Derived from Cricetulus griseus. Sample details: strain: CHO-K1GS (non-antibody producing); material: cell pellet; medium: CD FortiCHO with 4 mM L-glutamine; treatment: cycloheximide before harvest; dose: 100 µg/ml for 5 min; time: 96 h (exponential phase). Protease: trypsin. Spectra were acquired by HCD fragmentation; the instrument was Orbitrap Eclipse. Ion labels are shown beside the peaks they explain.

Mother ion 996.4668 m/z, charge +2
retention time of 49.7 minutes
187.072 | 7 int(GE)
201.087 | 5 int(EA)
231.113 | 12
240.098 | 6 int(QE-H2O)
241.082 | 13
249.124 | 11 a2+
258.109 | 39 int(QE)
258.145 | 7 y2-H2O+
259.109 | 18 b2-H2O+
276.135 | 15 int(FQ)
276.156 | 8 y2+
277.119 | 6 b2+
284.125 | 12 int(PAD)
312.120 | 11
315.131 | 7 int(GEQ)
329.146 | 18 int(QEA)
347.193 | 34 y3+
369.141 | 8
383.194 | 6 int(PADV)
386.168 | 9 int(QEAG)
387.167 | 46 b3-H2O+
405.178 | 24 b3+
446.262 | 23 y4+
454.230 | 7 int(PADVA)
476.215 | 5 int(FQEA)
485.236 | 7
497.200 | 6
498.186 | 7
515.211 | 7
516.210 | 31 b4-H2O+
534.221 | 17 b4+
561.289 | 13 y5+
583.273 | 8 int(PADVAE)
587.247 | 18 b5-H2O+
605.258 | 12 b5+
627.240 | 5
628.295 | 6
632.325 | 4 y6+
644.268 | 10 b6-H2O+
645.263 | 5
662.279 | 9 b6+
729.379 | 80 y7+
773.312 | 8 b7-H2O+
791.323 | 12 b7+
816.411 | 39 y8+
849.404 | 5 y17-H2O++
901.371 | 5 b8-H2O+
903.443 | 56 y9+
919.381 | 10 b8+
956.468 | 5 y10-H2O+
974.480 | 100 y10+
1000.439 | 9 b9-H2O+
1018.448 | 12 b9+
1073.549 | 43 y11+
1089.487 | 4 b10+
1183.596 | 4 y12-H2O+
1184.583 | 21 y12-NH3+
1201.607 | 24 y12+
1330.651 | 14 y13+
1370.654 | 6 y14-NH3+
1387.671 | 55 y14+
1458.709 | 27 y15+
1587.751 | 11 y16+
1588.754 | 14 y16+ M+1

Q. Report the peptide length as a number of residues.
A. 19 amino acid residues.

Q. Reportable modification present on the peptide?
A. None to report.

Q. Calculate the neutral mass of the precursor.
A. (m/z − 1.00728) × 2 = 1990.919 Da.

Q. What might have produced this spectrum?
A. EFQEAGEQVASSPADVAEK
How sure: high, 99%
Lower-ranked matches: none found

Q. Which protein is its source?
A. 3-hydroxyisobutyrate dehydrogenase (Hibadh, A0A8C2QE64), residues 76 to 94; it is shared, with other genes numbering 1.

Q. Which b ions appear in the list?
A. b2, b3, b4, b5, b6, b7, b8, b9 and b10.

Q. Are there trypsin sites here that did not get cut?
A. No site was missed.

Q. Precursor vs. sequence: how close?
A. Taking 996.4633 as the calculated m/z, the error equals +3.5 ppm.